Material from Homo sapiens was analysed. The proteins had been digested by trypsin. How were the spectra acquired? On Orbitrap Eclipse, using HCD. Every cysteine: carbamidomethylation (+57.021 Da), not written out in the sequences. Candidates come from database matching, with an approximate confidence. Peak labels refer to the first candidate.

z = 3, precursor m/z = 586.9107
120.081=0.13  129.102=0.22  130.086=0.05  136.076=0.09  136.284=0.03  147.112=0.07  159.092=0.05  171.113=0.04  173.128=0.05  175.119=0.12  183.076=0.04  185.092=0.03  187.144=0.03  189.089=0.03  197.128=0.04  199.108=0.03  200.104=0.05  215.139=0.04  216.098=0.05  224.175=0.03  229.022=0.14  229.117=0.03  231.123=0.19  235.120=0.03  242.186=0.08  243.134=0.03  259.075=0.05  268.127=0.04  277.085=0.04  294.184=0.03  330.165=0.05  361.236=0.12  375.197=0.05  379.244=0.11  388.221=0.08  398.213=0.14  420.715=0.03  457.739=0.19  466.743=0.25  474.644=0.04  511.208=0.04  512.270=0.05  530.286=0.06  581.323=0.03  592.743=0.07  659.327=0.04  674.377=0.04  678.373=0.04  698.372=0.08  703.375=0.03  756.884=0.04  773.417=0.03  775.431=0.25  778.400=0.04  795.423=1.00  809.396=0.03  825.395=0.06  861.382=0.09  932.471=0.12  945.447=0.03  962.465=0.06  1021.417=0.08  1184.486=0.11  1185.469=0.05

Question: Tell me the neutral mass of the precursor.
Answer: A neutral mass of 1757.710 Da follows from (m/z − 1.00728) × 3.

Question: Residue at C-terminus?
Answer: Residue: arginine (R).

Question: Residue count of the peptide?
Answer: 14 residues.

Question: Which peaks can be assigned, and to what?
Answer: Imm-F 120.081, y1 175.119, y9 1184.486, y7 861.382, Imm-Y 136.076, y8 1021.417, y9^2 592.743, b2 200.104, y3 375.197, y5^2 330.165, b2-NH3 183.076, y5 659.327, y8^2 511.208

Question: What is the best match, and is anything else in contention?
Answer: AQM(+15.99)EVYCSDFHAER
Certainty: 99%

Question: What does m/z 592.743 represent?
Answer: m/z 592.743, ion y9^2, the last 9 residues (YCSDFHAER), charge 2+.

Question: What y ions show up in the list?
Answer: y1, y3, y5, y7, y8 and y9.

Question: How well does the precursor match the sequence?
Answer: The theoretical value, m/z 586.9119, yields a relative error of -2.0 ppm.